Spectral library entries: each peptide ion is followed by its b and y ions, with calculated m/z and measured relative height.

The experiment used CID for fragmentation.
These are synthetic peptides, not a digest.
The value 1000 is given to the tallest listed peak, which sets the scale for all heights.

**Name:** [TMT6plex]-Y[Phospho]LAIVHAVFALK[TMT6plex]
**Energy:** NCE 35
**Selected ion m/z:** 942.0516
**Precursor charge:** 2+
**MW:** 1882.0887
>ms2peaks
(1014.6298,1000) y7;
(869.4735,970) b5;
(770.4051,780) b4;
(806.5338,780) y5;
(877.5709,710) y6;
(1113.6982,680) y8;
(707.4653,640) y4;
(657.3210,530) b3;
(1006.5324,410) b6;
(560.3969,380) y3;
(1176.6379,350) b8;
(376.2757,290) y1;
(1077.5696,290) b7;
(489.3598,280) y2;
(1226.7822,230) y9;
(1323.7064,210) b9;
(1507.8275,190) b11;
(473.1999,180) b1;
(586.2839,180) b2;
(1297.8193,180) y10;
(1394.7435,170) b10;
(754.4174,160) b11²⁺;
(697.8754,140) b10²⁺;
(1410.9034,120) y11;
(662.3568,90) b9²⁺;
(539.2884,80) b7²⁺;
(705.9553,60) y11²⁺;
(503.7699,30) b6²⁺;
(588.8226,20) b8²⁺;
(613.8948,20) y9²⁺;
(557.3527,10) y8²⁺

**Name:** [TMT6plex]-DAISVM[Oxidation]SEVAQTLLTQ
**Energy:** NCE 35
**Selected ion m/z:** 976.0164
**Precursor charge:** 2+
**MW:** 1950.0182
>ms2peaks
(1177.5972,1000) b9;
(1376.6929,696) b11;
(1590.8246,652) b13;
(949.4862,609) b7;
(774.4356,566) y7;
(345.1971,522) b1;
(862.4542,522) b6;
(1703.9087,522) b14;
(1248.6343,391) b10;
(1606.8357,391) y15;
(715.4188,348) b5;
(1078.5288,348) b8;
(1477.7406,348) b12;
(873.5040,261) y8;
(529.3184,217) b3;
(1089.5786,217) y10;
(416.2343,174) b2;
(616.3503,174) b4;
(703.3985,174) y6;
(1236.6140,174) y11;
(1422.7145,174) y13;
(474.2922,130) y4;
(575.3399,130) y5;
(361.2082,43) y3

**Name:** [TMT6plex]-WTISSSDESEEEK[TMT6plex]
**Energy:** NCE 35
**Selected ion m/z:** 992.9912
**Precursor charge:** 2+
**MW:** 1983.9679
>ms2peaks
(1355.6012,1000) y10;
(1006.5043,730) b7;
(1569.7329,540) y12;
(850.4355,480) y5;
(1268.5691,420) y9;
(517.2972,400) b2;
(376.2757,350) y1;
(630.3813,330) b3;
(717.4133,330) b4;
(1135.5469,320) b8;
(1468.6852,320) y11;
(634.3609,310) y3;
(1181.5371,300) y8;
(416.2495,280) b1;
(505.3183,260) y2;
(1351.6215,250) b10;
(1609.7067,240) b12;
(804.4453,200) b5;
(1480.6641,200) b11;
(1094.5051,150) y7;
(763.4035,120) y4;
(891.4774,120) b6;
(1222.5789,80) b9;
(490.2427,20) y6²⁺;
(785.3701,20) y12²⁺

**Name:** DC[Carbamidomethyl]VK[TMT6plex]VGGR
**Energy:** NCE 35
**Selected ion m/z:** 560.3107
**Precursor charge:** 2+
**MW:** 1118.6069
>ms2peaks
(502.7973,1000) y7²⁺;
(945.5025,80) b7;
(732.3912,50) b4;
(831.4596,50) b5;
(175.1190,40) y1;
(422.7820,40) y6²⁺;
(366.6992,30) b4²⁺;
(473.2549,30) b7²⁺;
(745.4882,30) y5;
(276.0649,20) b2;
(289.1619,20) y3;
(373.2477,20) y5²⁺;
(388.2303,20) y4;
(416.2334,20) b5²⁺;
(888.4811,20) b6

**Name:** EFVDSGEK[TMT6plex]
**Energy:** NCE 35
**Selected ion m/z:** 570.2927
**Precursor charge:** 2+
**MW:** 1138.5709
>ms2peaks
(376.2757,1000) y1;
(562.3398,780) y3;
(764.3098,530) b7;
(649.3718,350) y4;
(505.3183,340) y2;
(432.2372,320) y6²⁺;
(277.1183,220) b2;
(863.4672,100) y6;
(491.2137,90) b4;
(635.2672,50) b6;
(382.7030,20) y5²⁺;
(578.2457,20) b5;
(325.1895,10) y4²⁺